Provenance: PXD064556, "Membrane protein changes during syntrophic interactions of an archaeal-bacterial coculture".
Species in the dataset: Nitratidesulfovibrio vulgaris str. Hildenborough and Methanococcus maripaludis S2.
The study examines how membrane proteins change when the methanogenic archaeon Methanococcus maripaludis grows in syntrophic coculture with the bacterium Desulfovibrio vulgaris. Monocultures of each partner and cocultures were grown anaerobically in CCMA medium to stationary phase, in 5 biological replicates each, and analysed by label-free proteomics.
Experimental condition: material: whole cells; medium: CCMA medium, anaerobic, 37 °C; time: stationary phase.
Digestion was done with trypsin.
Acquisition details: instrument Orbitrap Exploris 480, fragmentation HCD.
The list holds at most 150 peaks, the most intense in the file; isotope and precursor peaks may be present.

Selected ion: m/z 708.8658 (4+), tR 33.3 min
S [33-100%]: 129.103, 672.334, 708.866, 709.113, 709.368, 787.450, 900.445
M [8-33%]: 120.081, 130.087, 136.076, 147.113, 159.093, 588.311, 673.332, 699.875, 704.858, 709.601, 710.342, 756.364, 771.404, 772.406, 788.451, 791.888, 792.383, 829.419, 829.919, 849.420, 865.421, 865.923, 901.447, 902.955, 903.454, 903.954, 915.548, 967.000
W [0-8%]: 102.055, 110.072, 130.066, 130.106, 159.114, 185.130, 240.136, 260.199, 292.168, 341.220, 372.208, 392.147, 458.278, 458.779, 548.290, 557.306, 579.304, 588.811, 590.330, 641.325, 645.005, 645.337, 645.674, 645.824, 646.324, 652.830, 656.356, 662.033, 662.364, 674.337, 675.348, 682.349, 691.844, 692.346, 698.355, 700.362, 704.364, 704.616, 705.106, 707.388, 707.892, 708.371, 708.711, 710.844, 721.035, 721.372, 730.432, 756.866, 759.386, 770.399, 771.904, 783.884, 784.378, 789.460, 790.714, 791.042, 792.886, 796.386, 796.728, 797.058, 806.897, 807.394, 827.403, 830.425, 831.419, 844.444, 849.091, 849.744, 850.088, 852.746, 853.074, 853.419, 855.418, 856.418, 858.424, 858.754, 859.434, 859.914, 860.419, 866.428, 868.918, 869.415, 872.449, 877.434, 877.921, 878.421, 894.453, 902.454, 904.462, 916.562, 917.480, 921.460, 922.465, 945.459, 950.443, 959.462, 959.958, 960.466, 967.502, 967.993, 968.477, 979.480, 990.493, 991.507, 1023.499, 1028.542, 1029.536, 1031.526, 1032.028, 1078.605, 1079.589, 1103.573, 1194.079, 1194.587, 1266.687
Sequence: SVRVDDVEKFDEFSTYKGGLNWIK - 99%
PTMs: none; Chemical formula: C129H194N32O40; Calculated monoisotopic mass: 2831.4130 Da; Mass error: +7.4 ppm; Explained intensity: 72%; Cleavages seen: 16 of 23; Source protein: 2,3-bisphosphoglycerate-independent phosphoglycerate mutase (apgM, Q6LXB3); Neutral mass: 2831.434 Da
Annotation: 102.055 immonium E | 120.081 immonium F | 129.103 y1-H2O+ | 130.087 y1-NH3+ | 130.106 y1-H2O+ 13C | 136.076 immonium Y | 147.113 y1+ | 159.093 immonium W | 159.114 a2+ | 260.199 y2+ | 292.168 internal-YK | 392.147 internal-FDE | 458.278 y8++ | 458.779 y8++ 13C | 557.306 b5+ | 579.304 b10-H2O++ | 588.311 b10++ | 588.811 b10++ 13C | 590.330 y10++ | 645.005 y16+++ | 645.337 y16+++ 13C | 645.674 y16+++ 13C2 | 645.824 b11++ | 646.324 b11++ 13C | 672.334 b6+ | 673.332 b6+ 13C | 674.337 b6+ 13C2 | 704.364 prec-H2O++++ | 704.616 prec-NH3++++ | 708.866 prec++++ | 709.113 prec++++ 13C | 709.368 prec++++ 13C2 | 721.035 y18+++ | 721.372 y18+++ 13C | 730.432 y6+ | 759.386 y19+++ | 771.404 b7+ | 772.406 b7+ 13C | 783.884 b13++ | 787.450 y7+ | 788.451 y7+ 13C | 789.460 y7+ 13C2 | 796.386 b21+++ | 796.728 b21+++ 13C | 797.058 b21+++ 13C2 | 827.403 b14++ | 829.419 y14++ | 829.919 y14++ 13C | 830.425 y14++ 13C2 | 858.424 b22+++ | 858.754 b22+++ 13C | 868.918 b15-H2O++ | 869.415 b15-H2O++ 13C | 872.449 a8+ | 877.921 b15++ | 878.421 b15++ 13C | 894.453 y15-NH3++ | 900.445 b8+ | 901.447 b8+ 13C | 902.454 b8+ 13C2 | 902.955 y15++ | 903.454 y15++ 13C | 903.954 y15++ 13C2 | 904.462 y15++ 13C3 | 915.548 y8+ | 950.443 b16-H2O++ | 959.462 b16++ | 959.958 b16++ 13C | 960.466 b16++ 13C2 | 967.000 y16++ | 967.502 y16++ 13C | 1023.499 b17++ | 1028.542 b9+ | 1029.536 b9+ 13C | 1031.526 y17++ | 1032.028 y17++ 13C | 1078.605 y9+ | 1194.079 b21++ | 1194.587 b21++ 13C | 1266.687 y11+